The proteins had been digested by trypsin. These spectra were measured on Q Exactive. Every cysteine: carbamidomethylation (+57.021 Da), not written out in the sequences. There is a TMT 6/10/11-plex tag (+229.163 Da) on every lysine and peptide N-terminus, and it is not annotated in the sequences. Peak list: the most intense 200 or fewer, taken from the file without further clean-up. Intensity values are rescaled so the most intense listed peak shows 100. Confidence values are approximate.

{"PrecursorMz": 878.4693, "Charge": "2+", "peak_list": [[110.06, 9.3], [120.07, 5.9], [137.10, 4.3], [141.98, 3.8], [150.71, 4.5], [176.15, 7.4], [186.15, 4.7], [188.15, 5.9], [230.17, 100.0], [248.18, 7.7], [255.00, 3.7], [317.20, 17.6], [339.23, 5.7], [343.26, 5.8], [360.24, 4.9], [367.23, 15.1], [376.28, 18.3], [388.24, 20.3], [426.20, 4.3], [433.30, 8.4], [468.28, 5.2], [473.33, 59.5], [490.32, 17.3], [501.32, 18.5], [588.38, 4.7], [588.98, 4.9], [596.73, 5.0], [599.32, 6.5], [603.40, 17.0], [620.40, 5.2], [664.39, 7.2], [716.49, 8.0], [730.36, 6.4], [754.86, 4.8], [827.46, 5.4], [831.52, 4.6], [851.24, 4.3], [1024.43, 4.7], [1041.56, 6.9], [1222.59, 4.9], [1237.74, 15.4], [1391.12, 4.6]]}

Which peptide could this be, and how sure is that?
- HTMMFSATFPK [0.99]

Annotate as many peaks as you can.
230.17 whole tag; 473.33 y2; 376.28 y1; 367.23 b1; 599.32 b3; 730.36 b4; 339.23 a1; 468.28 b2; 620.40 y3

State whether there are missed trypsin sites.
Zero.